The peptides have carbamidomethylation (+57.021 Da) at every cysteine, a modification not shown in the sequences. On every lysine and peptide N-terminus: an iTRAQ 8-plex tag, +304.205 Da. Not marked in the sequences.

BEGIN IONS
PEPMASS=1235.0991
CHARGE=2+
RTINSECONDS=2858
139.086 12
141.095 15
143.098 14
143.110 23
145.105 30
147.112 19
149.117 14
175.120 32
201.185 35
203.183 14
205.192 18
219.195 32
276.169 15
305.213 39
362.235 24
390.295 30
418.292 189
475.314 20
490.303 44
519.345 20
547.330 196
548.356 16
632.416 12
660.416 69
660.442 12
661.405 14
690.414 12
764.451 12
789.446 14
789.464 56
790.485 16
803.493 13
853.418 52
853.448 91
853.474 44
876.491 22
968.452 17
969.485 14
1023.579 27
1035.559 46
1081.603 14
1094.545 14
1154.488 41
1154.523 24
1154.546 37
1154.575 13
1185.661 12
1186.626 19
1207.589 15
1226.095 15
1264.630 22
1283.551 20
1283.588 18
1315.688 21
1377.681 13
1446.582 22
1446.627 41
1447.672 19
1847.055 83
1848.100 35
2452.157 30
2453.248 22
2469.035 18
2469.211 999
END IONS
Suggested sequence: IEIESFYEGEDFSETLTR (confidence 99%)
PTMs: only the fixed ones; Theoretical neutral mass: 2468.1902 Da; Mass error: -2.6 ppm; Matched intensity: 34%; Bond coverage: 13 of 17; Source protein: 78 kDa glucose-regulated protein (HSPA5, A0ABI7ZXH2); Location: 307-324; Protein's organism: Felis catus; Measured neutral mass: 2468.184 Da; Order taken from the database: G9-E10, F12-E14, T15-L16
Annotated peaks:
  547.330 b2+
  418.292 b1+
  853.448 y7+
  660.416 b3+
  789.464 b4+
  490.303 y4+
  1446.627 y12+
  305.213 tag ion
  175.120 y1+
  390.295 a1+
  1023.579 b6+
  1154.523 y10+
  876.491 b5+
  1315.688 b8+
  519.345 a2+
  1186.626 b7+
  1283.588 y11+
  968.452 y8+
  276.169 y2+
  1226.095 precursor-H2O++
  632.416 a3+

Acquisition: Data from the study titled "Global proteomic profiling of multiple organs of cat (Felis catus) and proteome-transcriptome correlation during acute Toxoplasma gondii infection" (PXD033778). Sample origin: Felis catus. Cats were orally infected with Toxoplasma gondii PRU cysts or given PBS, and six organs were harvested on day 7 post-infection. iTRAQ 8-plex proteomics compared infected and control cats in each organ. Sample conditions: time: 7 days post-infection. Proteolysis: trypsin. Measurements were performed with TripleTOF 5600 as the instrument.